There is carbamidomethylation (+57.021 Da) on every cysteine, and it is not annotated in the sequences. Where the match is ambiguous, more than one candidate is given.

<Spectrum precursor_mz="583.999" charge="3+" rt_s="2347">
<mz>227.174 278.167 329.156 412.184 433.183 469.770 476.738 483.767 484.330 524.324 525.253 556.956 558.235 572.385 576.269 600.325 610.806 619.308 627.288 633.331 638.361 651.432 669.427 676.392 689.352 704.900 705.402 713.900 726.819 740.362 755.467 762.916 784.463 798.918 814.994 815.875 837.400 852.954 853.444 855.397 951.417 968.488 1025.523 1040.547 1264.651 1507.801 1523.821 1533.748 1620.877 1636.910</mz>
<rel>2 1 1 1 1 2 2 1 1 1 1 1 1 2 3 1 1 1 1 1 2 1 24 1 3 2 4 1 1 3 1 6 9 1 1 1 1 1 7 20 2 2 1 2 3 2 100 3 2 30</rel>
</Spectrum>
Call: LIDGRPSNIDPAQLLK (prob. 99%)
PTMs: none
Share of listed intensity explained: 69%
Neutral mass: 1748.975 Da
Order not shown by the fragments: P6-N8, A12-Q13, L14-K16
Matched peaks: {"227.174": "b2", "278.167": "b5++", "329.156": "int(DGR)", "412.184": "int(DPAQ)", "483.767": "b9++", "572.385": "y5", "669.427": "y6", "676.392": "y12++", "689.352": "b13++", "704.900": "y13++", "784.463": "y7", "853.444": "b8", "1523.821": "y14", "1636.910": "y15"}

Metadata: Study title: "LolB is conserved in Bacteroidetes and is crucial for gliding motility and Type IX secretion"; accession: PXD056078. In terms of species, the sample is from Flavobacterium johnsoniae. Cleavage enzyme: trypsin. Which instrument? timsTOF Pro.